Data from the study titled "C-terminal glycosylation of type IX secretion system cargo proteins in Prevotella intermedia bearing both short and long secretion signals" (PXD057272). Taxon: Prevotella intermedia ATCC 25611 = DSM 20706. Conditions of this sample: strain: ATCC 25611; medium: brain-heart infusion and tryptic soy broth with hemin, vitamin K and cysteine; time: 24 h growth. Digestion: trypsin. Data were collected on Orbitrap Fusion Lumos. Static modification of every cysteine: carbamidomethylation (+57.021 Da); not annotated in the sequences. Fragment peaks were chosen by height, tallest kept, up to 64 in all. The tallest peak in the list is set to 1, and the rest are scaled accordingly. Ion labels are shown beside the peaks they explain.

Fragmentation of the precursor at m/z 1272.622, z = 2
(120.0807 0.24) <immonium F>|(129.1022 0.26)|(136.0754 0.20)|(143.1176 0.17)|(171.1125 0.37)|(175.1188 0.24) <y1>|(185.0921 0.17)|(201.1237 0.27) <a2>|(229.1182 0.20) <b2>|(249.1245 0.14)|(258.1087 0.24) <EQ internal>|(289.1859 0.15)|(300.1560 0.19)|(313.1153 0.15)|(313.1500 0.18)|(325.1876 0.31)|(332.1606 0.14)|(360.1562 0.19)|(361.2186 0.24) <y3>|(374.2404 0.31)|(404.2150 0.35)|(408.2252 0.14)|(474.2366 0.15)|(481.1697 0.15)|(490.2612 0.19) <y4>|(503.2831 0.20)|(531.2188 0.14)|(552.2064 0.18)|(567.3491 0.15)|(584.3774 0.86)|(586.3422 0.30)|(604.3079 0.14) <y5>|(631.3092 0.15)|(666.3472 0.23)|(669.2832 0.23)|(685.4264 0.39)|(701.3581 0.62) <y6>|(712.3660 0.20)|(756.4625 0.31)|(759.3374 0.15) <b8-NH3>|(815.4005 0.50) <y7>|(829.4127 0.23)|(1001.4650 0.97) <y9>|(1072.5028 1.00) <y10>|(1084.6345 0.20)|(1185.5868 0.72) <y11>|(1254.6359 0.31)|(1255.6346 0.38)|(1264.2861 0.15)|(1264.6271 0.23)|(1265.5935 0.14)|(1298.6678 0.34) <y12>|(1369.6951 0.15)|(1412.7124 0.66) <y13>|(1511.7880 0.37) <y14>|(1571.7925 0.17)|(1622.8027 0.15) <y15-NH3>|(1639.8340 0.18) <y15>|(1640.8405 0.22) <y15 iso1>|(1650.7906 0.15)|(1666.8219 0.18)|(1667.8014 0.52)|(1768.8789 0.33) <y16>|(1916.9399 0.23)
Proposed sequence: VETNGGAFEQVNLLAGENPNESVR
Reliability: 0.99
Modified residues: none | Chemical formula: C107H170N32O40 | Monoisotopic mass: 2543.2252 Da | Intensity explained: 44% | Backbone bonds with an ion: 15 of 23 | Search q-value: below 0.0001 | Precursor neutral mass: 2543.229 Da
Another precursor seems to contribute: GIEFTTVEPNSNPNTLYYVDAAK, 2+, precursor 1272.11. Ions: b2 = 171.11 | y3 = 289.19 | b3 = 300.16 | y4 = 404.22 | y5 = 503.28 | y6 = 666.35 | y7 = 829.41 | y11 = 1254.64